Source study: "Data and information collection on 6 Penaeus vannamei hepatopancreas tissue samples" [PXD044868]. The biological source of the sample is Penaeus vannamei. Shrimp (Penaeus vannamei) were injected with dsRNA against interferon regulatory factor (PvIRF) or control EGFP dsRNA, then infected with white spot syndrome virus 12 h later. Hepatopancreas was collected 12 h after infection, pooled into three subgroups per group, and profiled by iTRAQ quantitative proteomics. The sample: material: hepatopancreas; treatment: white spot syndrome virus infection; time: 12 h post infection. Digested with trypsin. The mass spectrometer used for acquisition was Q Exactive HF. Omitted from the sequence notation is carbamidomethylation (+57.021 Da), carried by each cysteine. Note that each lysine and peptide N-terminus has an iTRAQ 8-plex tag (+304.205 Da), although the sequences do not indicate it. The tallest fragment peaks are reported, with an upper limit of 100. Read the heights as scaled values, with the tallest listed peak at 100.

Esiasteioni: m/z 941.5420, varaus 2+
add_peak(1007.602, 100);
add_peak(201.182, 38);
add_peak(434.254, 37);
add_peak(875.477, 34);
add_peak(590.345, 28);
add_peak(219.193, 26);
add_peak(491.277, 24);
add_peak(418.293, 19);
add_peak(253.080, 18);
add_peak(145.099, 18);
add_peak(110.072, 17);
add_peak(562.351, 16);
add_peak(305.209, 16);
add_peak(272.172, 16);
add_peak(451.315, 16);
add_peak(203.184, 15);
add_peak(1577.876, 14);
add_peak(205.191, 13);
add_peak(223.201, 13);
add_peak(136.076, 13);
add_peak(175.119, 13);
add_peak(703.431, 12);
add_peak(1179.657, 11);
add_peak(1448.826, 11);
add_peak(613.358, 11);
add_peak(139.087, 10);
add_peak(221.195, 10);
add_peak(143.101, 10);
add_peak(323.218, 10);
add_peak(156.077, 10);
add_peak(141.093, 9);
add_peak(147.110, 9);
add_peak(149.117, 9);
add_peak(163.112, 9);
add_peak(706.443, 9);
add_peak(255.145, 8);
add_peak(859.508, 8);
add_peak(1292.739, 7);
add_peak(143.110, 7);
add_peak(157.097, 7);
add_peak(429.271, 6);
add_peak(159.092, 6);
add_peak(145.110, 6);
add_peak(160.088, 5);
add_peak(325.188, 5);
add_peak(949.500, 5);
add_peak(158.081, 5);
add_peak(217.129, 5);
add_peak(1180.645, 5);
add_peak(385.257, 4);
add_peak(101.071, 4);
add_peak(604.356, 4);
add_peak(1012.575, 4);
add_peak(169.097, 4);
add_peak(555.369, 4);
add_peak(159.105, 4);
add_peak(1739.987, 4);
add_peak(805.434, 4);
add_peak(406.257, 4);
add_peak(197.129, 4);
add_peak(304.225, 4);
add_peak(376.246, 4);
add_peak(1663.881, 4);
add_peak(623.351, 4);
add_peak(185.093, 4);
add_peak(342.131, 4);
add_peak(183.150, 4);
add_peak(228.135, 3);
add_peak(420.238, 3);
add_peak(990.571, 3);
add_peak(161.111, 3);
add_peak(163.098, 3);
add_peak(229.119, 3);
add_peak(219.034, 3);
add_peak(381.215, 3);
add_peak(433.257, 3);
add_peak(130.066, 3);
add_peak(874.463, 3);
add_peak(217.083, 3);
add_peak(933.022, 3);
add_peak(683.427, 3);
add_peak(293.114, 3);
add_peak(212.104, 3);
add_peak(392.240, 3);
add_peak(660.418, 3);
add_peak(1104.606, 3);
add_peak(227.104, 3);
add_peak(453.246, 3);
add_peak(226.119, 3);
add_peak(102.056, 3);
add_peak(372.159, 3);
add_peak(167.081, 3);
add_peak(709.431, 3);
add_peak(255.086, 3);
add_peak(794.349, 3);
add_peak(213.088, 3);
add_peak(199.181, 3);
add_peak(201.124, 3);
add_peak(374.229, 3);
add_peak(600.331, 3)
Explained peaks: y1 +R = 175.119; y2 +P = 272.172; y3 +I = 385.257; y5 +GI = 555.369; y6 +Q = 683.427; y9 +PNL = 1007.602; y11 +GD = 1179.657; y12 +I = 1292.739; y14 +GV = 1448.826; b1 +E = 434.254; b2 +G = 491.277; b3 +V = 590.345; b4 +I = 703.431; b6 +GD = 875.477; y2-NH3 = 255.145; y9-NH3 = 990.571; y10-H2O = 1104.606; a1 = 406.257; a3 = 562.351; precursor-NH3^2+ = 933.022; int(PNL) = 325.188; int(PNLQ) = 453.246; int(PNLQGI) = 623.351; Q immonium = 101.071; E immonium = 102.056
Proposed sequence: EGVIGDPNLQGIIPR (confidence 0.99)
Chemical formula: C76[13C]7H140N23[15N]O25 | Calculated mass: 1881.0627 Da | Matched intensity: 40% | Backbone bonds with an ion: 10 of 14 | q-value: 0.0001 | Specificity: one end was not made by the enzyme